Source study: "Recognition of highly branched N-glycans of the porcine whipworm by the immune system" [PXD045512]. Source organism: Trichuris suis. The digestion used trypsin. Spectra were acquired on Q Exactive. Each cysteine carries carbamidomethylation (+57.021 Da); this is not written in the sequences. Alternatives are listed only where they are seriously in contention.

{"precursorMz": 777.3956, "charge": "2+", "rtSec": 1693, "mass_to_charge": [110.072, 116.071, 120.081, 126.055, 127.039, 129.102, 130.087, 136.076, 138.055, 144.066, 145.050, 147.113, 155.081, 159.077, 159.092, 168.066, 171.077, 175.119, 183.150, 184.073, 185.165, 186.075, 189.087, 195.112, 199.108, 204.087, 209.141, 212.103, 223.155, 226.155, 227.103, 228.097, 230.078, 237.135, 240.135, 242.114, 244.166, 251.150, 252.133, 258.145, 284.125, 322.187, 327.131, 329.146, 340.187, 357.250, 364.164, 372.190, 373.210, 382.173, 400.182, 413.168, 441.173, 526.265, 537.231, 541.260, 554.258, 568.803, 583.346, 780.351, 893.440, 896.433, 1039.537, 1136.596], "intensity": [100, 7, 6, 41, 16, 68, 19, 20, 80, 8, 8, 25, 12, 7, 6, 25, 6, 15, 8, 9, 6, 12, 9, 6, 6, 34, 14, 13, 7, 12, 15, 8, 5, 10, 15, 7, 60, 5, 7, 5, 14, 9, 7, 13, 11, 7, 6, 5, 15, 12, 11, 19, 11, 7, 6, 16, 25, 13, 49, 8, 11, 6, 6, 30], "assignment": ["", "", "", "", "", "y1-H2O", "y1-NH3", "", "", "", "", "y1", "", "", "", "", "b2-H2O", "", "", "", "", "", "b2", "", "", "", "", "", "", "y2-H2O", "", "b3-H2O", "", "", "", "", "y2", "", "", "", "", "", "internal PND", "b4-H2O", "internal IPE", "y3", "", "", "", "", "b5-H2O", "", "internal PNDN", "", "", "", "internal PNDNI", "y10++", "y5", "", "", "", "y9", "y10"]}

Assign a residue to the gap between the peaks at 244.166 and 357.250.
The match is leucine or isoleucine (L/I): gap 113.084, residue mass 113.084.

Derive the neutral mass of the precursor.
Computed: 1552.777 Da. Method: (m/z − 1.00728) × 2.

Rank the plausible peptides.
STGTAPNDNIPEIPK
Reliability: 99%
Next best: nothing close

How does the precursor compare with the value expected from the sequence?
Taking 777.3939 as the calculated m/z, the error equals +2.2 ppm.

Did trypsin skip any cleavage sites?
No, none.

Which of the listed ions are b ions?
b2.